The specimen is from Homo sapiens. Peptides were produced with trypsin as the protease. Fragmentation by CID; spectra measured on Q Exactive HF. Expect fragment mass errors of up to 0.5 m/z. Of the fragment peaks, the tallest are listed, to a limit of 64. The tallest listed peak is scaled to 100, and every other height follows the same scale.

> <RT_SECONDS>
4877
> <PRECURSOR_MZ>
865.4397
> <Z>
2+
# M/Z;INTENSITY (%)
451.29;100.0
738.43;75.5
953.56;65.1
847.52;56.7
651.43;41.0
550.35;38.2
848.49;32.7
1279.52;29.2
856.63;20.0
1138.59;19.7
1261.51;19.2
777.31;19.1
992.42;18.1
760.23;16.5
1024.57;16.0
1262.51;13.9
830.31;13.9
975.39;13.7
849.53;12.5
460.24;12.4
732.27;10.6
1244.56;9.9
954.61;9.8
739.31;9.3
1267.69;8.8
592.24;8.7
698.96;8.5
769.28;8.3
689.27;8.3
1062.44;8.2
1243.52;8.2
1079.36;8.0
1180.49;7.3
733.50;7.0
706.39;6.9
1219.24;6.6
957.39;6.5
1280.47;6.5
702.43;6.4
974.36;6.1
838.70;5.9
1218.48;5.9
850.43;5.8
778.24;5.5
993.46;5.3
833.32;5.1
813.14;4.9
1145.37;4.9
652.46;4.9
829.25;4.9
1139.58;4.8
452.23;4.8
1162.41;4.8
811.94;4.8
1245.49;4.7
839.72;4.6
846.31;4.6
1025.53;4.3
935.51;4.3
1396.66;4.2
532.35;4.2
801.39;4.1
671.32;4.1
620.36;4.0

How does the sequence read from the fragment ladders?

The precursor sits at m/z 865.4397 with charge 2+, so the neutral mass is 1728.865 Da.

y ladder as read from the C-terminus, with water plus a proton (19.018) as the base:
y1 451.29: +432.27 = K(+304.21)
y2 550.35: +99.06 = V
y3 651.43: +101.08 = T
y4 738.43: +87.00 = S
y6 953.56: +215.13 = possibly N + T, or Q + S
y7 1024.57: +71.01 = A
y8 1138.59: +114.02 = N
y9 1267.69: +129.10 = E
y10 1396.66: +128.97 = E
Step from the last y ion to MH+: 333.21 = possibly F + W, or M(+15.99) + W

b ladder from the N-terminus, baseline proton = 1.007:
b? 592.24: +591.23 = an open gap
b? 706.39: +114.15 = N
b? 777.31: +70.92 = A
b? 992.42: +215.11 = possibly N + T, or Q + S
b? 1079.36: +86.94 = S
b? 1180.49: +101.13 = T
b? 1279.52: +99.03 = V
Gap from the last b ion to MH+ - H2O: 432.34 = K(+304.21)

Sequence with mass gaps: (333.21 Da)EENA(215.11 Da)STVK[+304.2071].

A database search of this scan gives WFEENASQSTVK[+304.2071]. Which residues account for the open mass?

333.21 = WF (calculated 333.148)
215.11 = SQ (calculated 215.091)
The peptide's calculated mass is 1728.864 Da.

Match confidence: confident
Fragment matches: 451.29 is y1 | 550.35 is y2 | 651.43 is y3 | 738.43 is y4 | 953.56 is y6 | 1024.57 is y7 | 1138.59 is y8 | 1267.69 is y9 | 1396.66 is y10 | 698.96 is y10++ | 592.24 is b4 | 706.39 is b5 | 777.31 is b6 | 992.42 is b8 | 1079.36 is b9 | 1180.49 is b10 | 1279.52 is b11 | 532.35 is y2-H2O | 935.51 is y6-H2O | 689.27 is b5-NH3 | 760.23 is b6-NH3 | 846.31 is b7-H2O | 974.36 is b8-H2O | 975.39 is b8-NH3 | 1062.44 is b9-NH3 | 1162.41 is b10-H2O | 1261.51 is b11-H2O | 856.63 is precursor-H2O++ | 452.23 is y1 iso1 | 652.46 is y3 iso1 | 739.31 is y4 iso1 | 778.24 is b6 iso1 | 954.61 is y6 iso1 | 993.46 is b8 iso1 | 1025.53 is y7 iso1 | 1139.58 is y8 iso1 | 1280.47 is b11 iso1